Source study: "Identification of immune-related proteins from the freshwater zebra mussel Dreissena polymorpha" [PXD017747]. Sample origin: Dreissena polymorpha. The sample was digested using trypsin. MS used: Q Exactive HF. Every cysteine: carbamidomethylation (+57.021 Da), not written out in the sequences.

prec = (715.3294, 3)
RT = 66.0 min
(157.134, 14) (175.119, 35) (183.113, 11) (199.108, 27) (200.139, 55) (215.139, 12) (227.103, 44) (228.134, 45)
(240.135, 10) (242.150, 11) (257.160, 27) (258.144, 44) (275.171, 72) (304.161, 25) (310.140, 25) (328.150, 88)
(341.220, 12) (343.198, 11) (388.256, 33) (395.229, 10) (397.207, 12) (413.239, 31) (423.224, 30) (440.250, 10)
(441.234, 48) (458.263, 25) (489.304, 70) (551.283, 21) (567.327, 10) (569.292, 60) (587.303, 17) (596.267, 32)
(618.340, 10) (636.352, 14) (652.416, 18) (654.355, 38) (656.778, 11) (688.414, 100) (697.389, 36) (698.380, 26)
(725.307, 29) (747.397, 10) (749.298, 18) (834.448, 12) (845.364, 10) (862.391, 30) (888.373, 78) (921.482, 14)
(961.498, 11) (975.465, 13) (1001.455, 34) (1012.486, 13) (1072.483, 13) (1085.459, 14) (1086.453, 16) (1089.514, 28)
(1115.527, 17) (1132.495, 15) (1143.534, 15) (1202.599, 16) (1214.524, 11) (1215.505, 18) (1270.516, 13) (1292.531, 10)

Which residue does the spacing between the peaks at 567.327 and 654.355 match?
The interval measures 87.028 and matches serine (S), residue mass 87.032.

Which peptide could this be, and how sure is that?
AREPLSPTCMLYEYEER - 0.99

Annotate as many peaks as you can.
| m/z | ion |
|---|---|
| 175.12 | y1 |
| 304.16 | y2 |
| 395.23 | int PLSP |
| 567.33 | b5 |
| 596.27 | y4 |
| 636.35 | b6-H2O |
| 654.36 | b6 |
| 725.31 | y5 |
| 834.45 | b8-H2O |
| 888.37 | y6 |
| 1001.46 | y7 |
| 1012.49 | b9 |
| 1115.53 | a10 |
| 1132.50 | y8 |
| 1143.53 | b10 |
| 1292.53 | y9 |